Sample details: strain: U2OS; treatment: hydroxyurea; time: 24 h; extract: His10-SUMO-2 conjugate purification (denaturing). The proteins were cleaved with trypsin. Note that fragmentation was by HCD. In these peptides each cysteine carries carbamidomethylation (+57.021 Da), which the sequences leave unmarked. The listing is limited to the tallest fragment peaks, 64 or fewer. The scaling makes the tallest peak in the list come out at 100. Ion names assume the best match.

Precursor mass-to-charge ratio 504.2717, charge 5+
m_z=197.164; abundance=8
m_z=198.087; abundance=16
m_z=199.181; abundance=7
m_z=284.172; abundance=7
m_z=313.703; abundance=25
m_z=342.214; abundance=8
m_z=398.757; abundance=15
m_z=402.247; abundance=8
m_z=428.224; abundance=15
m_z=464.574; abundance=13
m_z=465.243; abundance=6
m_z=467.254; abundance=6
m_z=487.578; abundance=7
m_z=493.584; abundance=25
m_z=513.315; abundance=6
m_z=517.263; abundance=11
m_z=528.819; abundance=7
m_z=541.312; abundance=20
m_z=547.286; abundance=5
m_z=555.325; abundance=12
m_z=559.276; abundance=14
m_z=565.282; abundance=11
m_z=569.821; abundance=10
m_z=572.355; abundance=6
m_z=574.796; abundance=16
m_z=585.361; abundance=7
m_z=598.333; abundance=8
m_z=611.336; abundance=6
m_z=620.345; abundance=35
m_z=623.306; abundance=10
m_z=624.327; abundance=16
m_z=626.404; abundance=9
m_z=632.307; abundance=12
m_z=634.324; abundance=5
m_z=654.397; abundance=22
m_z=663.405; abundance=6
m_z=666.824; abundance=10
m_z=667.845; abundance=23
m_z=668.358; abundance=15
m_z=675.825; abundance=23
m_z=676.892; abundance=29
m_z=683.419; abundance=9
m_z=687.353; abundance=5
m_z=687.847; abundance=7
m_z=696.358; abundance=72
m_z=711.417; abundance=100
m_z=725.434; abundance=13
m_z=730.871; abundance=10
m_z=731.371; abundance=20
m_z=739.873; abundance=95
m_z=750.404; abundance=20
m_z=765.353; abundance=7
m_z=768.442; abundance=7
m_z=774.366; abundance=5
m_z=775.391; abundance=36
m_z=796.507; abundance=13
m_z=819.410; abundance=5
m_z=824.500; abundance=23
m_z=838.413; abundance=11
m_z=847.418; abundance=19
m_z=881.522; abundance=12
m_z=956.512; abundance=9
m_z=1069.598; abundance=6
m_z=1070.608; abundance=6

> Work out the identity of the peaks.
547.286 y4
765.353 y6 +MS
574.796 y10 2+
624.327 y11 2+ +V
667.845 y12 2+ +S
696.358 y13 2+ +G
464.574 y13 3+
739.873 y14 2+ +S
493.584 y14 3+
775.391 y15 2+ +A
517.263 y15 3+
847.418 y17 2+ +GS
565.282 y17 3+
428.224 b4
541.312 b5 +L
654.397 b6 +L
711.417 b7 +G
824.500 b8 +L
881.522 b9 +G
687.353 y13-H2O 2+
687.847 y13-NH3 2+
730.871 y14-H2O 2+
838.413 y17-H2O 2+
513.315 a5
626.404 a6
683.419 a7
796.507 a8

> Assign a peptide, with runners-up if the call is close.
GVDRLLGLGSASGSVGRVAMSREDK [99%]

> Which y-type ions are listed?
y4, y6, y10, y11, y12, y13, y14, y15 and y17.

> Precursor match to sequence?
Expected m/z 504.2699; deviation +3.6 ppm.